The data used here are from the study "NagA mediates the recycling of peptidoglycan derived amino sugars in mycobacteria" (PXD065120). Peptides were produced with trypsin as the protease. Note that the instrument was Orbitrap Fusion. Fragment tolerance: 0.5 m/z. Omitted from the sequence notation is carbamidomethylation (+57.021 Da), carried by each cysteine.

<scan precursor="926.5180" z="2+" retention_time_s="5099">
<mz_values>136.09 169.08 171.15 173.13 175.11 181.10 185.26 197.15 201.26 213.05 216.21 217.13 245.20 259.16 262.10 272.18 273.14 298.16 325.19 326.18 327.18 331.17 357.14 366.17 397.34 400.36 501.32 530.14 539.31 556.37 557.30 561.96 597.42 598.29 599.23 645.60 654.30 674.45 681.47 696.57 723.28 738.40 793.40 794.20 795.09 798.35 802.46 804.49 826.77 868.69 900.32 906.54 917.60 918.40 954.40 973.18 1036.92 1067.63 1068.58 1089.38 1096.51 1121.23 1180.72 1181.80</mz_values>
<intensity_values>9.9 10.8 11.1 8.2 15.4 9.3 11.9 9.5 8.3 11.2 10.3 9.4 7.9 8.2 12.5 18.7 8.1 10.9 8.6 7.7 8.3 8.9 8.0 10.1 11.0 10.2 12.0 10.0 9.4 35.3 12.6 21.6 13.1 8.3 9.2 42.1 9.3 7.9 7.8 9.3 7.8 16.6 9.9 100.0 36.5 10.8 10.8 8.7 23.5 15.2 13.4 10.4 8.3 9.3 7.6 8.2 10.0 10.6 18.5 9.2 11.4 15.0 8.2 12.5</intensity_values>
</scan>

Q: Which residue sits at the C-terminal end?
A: Arginine [R].

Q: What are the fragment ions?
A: 173.13 a2 | 175.11 y1 | 201.26 b2 | 272.18 y2 | 327.18 a4 | 539.31 y5-NH3 | 556.37 y5 | 557.30 y5 isotope | 654.30 y6-NH3 | 917.60 precursor-H2O²⁺ | 1067.63 y10 | 1068.58 b11 | 1181.80 b12

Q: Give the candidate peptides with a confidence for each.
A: SLGPSTLEVAILDAGRPR
Confidence: very strong
Not ruled out: -

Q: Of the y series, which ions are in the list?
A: y1, y2, y5 and y10.

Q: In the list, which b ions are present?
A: b2, b11 and b12.

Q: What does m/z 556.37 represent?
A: At m/z 556.37 the ion is y5, which denotes the last 5 residues (AGRPR), charge 1+.